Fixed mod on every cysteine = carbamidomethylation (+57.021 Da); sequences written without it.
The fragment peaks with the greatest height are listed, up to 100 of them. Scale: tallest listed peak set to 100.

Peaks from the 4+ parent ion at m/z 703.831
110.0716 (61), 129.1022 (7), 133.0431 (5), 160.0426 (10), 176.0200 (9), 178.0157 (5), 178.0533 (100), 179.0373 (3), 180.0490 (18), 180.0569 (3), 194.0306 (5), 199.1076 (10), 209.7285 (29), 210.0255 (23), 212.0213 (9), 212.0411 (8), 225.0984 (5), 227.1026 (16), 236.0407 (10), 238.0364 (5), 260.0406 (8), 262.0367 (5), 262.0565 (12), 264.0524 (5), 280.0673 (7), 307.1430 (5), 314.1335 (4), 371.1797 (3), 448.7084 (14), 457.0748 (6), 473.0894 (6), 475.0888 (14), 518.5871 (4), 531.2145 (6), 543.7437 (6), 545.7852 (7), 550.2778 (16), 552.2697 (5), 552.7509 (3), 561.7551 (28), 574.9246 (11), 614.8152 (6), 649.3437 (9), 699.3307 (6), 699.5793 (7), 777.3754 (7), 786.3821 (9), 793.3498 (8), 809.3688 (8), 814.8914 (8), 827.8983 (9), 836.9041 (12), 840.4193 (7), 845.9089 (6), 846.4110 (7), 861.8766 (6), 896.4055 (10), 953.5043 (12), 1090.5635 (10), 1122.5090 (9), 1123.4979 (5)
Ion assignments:
307.1430 → y2+
550.2778 → y4+
649.3437 → y5+
809.3688 → y6+
896.4055 → y7+
448.7084 → y7++
1122.5090 → y9+
561.7551 → y9++
793.3498 → y14++
861.8766 → y15++
574.9246 → y15+++
531.2145 → b5+
371.1797 → b7++
840.4193 → b8+
953.5043 → b9+
1090.5635 → b10+
545.7852 → b10++
845.9089 → b16++
129.1022 → y1-H2O+
552.7509 → y9-H2O++
786.3821 → b15-H2O++
836.9041 → b16-H2O++
699.3307 → prec-H2O++++
699.5793 → prec-NH3++++
199.1076 → internal-TP
225.0984 → internal-HS
227.1026 → internal-PE
314.1335 → internal-PES
110.0716 → immonium H
133.0431 → immonium C(cam)
846.4110 → b16++ 13C
Candidate sequences:
1. GSDRDLPVLHHSSSTTPESCVSRCK: 99%
Monoisotopic mass: 2811.3028 Da
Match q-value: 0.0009
Order not fixed by the main ion series: G1-D5, L6-P7, S12-T16, P17-E18, S22-R23, C24-K25

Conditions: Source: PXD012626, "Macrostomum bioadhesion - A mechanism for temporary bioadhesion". Source organism: Macrostomum lignano. Protease: trypsin. The spectra come from Q Exactive, and fragmentation was by HCD.